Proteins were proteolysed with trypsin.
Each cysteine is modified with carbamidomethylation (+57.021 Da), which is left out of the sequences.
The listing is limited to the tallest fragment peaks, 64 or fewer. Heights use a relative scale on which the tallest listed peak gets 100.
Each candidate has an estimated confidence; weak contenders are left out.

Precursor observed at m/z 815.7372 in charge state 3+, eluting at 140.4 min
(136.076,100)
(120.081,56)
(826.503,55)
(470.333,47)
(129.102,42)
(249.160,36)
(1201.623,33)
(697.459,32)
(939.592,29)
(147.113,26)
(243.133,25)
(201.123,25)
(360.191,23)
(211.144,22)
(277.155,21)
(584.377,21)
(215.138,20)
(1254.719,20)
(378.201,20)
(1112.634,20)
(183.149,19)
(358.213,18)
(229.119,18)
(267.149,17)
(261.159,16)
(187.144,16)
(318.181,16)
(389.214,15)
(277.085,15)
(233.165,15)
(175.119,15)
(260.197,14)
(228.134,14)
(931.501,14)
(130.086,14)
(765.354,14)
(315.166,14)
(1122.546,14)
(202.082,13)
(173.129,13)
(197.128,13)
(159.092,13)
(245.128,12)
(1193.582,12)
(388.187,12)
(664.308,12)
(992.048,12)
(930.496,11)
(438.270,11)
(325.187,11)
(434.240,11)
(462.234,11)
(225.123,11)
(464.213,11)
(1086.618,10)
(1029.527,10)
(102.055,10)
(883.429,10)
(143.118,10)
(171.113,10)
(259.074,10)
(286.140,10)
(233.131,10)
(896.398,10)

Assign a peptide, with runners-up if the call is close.
LYTLYM[Oxidation]ENDAEM[Oxidation]IEINPLIK (confident, 99%)

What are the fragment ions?
imm(E) = 102.055; y1-H2O = 129.102; y1-NH3 = 130.086; imm(Y) = 136.076; y1 = 147.113; y3++ = 187.144; a2 = 249.160; y2 = 260.197; b2 = 277.155; int. INP = 325.187; b3-H2O = 360.191; b3 = 378.201; int. INPL = 438.270; y4 = 470.333; y5 = 584.377; y6 = 697.459; y7 = 826.503; y8 = 939.592; y9 = 1086.618

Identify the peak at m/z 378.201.
m/z 378.201, ion b3, the first 3 residues (LYT), charge 1+.